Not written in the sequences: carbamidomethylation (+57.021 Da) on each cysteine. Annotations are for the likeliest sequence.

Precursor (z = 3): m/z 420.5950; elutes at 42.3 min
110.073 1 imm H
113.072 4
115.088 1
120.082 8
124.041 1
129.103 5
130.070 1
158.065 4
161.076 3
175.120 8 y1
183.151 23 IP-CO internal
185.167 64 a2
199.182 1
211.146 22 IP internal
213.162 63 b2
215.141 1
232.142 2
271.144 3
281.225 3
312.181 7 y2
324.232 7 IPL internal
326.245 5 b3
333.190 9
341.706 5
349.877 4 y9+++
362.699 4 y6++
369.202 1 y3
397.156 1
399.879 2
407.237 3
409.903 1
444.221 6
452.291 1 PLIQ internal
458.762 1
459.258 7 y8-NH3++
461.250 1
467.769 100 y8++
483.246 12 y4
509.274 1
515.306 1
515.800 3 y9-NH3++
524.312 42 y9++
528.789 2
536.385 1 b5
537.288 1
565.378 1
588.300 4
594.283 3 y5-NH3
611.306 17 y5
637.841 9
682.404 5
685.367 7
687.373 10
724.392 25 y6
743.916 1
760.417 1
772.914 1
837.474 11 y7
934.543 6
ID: LVIPLIQNGHR [99%]
Theoretical neutral mass: 1258.7510 Da
Error: +9.7 ppm
Explained intensity: 79%
Bonds covered: 9 of 10
From protein: G-patch domain and KOW motifs-containing protein (GPKOW, Q92917)
Protein's organism: Homo sapiens
Stretches of unproven order: L1-V2

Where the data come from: The sample material stems from Homo sapiens. Frag. method: HCD.